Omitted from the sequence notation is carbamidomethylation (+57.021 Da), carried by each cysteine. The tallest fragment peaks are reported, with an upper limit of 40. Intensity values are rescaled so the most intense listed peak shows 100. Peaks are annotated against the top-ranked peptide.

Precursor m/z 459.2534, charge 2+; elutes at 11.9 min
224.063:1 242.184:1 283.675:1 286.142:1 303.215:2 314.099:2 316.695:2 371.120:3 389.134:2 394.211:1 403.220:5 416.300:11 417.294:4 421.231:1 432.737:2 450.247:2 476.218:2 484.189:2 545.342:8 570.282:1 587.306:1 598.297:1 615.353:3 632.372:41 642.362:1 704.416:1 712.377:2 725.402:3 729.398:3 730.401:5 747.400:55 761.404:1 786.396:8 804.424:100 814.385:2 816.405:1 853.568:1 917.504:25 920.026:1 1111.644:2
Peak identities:
y2 +KR 303.215
y3 +L 416.300
y4 +E 545.342
y5 +S 632.372
y5++ 316.695
y6 +D 747.400
y7 +G 804.424
b3 +LGD 286.142
y5-NH3 615.353
y6-H2O 729.398
prec-H2O++ 450.247
prec 917.504
GDSE internal 389.134
Peptide call: LGDSELKR (very high)
Modifications: none
Formula: C38H68N12O14
Monoisotopic mass: 916.4978 Da
Mass error: -6.0 ppm
Source protein: Outer membrane protein TolC (SAMN05444388_11041, A0A1M5SL23)

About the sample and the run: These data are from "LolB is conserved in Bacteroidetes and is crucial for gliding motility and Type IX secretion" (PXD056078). Taxon: Flavobacterium johnsoniae. Digestion protease: trypsin. For these measurements the instrument was timsTOF Pro.